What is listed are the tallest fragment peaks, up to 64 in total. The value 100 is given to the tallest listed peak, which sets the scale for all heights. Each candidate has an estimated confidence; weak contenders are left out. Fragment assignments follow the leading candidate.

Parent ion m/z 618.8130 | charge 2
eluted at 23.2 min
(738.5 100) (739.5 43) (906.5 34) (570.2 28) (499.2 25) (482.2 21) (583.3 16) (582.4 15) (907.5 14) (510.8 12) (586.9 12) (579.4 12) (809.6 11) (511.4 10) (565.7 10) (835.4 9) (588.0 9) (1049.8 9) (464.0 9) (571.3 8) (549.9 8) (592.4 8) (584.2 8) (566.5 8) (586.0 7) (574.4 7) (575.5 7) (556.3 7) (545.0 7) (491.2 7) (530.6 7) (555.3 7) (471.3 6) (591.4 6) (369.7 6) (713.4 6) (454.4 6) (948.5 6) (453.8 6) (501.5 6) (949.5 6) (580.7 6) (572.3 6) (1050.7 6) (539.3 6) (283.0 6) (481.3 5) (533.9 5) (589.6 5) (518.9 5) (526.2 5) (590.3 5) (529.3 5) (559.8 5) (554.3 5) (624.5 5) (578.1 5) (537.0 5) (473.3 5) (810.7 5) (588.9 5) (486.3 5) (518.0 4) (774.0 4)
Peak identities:
mz,ion
473.3,y5
570.2,y6 +P
738.5,y8 +PA
809.6,y9 +A
906.5,y10 +P
453.8,y10²⁺
510.8,y11²⁺ +N
499.2,b5
835.4,b9
481.3,b5-H2O
482.2,b5-NH3
471.3,a5
571.3,y6 iso1
739.5,y8 iso1
810.7,y9 iso1
907.5,y10 iso1
Suggested sequence: TDNPAPAPAPSAK, 99%
Explained intensity: 50% | Protein match: Lipoprotein (PP_0512, Q88QI1) | Protein's organism: Pseudomonas putida | Precursor neutral mass: 1235.611 Da

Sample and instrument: The sample derives from Pseudomonas putida KT2440. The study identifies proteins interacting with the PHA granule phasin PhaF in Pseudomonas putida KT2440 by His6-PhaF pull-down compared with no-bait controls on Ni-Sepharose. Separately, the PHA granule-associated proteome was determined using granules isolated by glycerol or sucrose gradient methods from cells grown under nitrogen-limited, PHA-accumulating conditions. The sample: strain: KT2440; material: PHA granules; medium: M63 nitrogen-limited minimal medium with 15 mM sodium octanoate; time: 24 hours; extract: sucrose gradient granule isolation. The enzyme used for digestion was trypsin. Mass spectrometer: LTQ Orbitrap Velos. Fragmentation method: CID. Fragment m/z values are accurate only to about 0.5.